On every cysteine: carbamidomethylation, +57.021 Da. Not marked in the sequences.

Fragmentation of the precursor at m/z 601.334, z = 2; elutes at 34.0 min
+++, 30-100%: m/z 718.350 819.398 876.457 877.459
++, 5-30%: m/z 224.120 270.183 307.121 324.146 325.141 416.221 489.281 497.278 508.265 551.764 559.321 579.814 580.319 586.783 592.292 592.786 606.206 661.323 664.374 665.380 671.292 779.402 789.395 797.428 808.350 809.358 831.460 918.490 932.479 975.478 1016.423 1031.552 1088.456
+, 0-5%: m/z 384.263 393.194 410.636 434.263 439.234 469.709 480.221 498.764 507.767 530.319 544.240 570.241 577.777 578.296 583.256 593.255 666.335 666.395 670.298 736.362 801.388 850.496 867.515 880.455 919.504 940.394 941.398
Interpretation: VAVITGGDSGIGR (confidence 99%)
Theoretical neutral mass: 1200.6463 Da
Intensity explained: 25%
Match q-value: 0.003
Observed mass: 1200.653 Da
Annotation:
819.398	y_9+
718.350	y_8+
932.479	y_10+
489.281	y_5+
1031.552	y_11+
661.323	y_7+
270.183	b_3+
507.767	y_11-NH3++
801.388	y_9-H2O+

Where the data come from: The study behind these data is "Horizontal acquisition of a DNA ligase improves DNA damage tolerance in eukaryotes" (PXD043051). The sample was sourced from Adineta vaga. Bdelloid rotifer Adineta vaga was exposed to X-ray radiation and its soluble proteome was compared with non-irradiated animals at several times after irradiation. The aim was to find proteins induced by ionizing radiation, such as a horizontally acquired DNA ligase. Conditions of this sample: material: whole animal soluble protein extract. Digestion: trypsin. Mass spectrometer: timsTOF Pro.